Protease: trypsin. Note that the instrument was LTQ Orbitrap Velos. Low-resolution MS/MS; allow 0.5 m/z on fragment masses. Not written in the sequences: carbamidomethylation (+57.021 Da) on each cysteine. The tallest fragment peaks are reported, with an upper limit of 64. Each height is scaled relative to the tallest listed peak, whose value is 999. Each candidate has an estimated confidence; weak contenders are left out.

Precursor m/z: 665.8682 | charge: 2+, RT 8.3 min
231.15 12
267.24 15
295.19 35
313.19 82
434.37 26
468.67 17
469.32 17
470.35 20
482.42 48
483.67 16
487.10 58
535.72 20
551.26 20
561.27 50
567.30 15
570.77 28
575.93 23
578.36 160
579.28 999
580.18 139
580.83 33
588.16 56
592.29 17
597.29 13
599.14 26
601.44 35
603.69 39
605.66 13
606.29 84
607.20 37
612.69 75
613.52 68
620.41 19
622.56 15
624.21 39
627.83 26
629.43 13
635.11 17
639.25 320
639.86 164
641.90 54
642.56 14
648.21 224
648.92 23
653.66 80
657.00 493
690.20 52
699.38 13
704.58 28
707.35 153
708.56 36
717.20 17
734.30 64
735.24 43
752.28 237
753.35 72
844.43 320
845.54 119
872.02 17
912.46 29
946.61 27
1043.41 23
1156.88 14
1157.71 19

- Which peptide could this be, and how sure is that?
  SSPSKHQPPPIR
Confidence: very high, 99%

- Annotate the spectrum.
  579.28: y5; 707.35: y6; 844.43: y7; 487.10: b5; 624.21: b6; 752.28: b7; 1043.41: b10; 561.27: y5-H2O; 606.29: b6-H2O; 734.30: b7-H2O; 657.00: prec-H2O 2+; 580.18: y5 isotope; 753.35: b7 isotope; 845.54: y7 isotope

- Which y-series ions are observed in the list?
  y5, y6 and y7.